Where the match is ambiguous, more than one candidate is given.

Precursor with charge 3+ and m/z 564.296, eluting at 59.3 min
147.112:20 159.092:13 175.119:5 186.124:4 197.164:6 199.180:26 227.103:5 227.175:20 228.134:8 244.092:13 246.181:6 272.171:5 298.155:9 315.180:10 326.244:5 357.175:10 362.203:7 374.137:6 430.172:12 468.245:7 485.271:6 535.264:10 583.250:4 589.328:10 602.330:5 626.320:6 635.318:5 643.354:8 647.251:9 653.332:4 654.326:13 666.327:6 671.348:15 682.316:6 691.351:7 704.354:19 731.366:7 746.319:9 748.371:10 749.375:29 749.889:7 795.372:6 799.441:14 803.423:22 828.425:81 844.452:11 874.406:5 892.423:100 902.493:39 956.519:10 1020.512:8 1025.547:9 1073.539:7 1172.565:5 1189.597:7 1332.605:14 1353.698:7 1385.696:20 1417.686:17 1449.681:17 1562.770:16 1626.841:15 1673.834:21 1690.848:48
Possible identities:
1. KLNEWKPEM(ox)C(cam)LVK | high
Mods: oxidation on M9 and carbamidomethylation on C10
Chemical formula: C75H123N19O21S2
Calculated mass: 1689.8582 Da
Share of listed intensity explained: 49%
Cleavages seen: 11 of 12
Protein: Uncharacterized protein (g.21967, A0A1B6GLW6)
Residues: 416-428
Observed mass: 1689.866 Da
Order not shown by the fragments: N3-E4
Identified fragments: 147.112 is y1, 246.181 is y2, 666.327 is y5, 795.372 is y6, 892.423 is y7, 1020.512 is y8, 1449.681 is y11, 1562.770 is y12, 485.271 is b4, 671.348 is b5, 799.441 is b6, 1025.547 is b8, 1172.565 is b9, 1332.605 is b10, 602.330 is y5-64, 828.425 is y7-64, 874.406 is y7-18, 956.519 is y8-64, 468.245 is b4-17, 653.332 is b5-18, 654.326 is b5-17, 643.354 is a5, 357.175 is internal LNE, 374.137 is internal PEM(ox), 430.172 is internal NEW, 647.251 is internal PEM(ox)C(cam)L, 746.319 is internal PEM(ox)C(cam)LV, 159.092 is Imm-W
Looks chimeric with: IIVVDGAVASGK [z=2] - 227.175 is b2, 326.244 is b3, 362.203 is y4, 589.328 is y7, 704.354 is y8, 803.423 is y9, 902.493 is y10

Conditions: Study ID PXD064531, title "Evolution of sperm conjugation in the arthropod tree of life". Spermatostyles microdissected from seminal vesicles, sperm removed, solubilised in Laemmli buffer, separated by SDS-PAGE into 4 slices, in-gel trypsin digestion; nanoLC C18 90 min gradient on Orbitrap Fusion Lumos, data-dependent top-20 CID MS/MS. Sample details: organism: Cuerna striata; material: spermatostyles (pooled from several males); extract: SDS-PAGE gel slice, in-gel tryptic digest; fraction: gel slice 4. Proteins were subjected to digestion with trypsin. The instrument in this experiment was Orbitrap Fusion Lumos.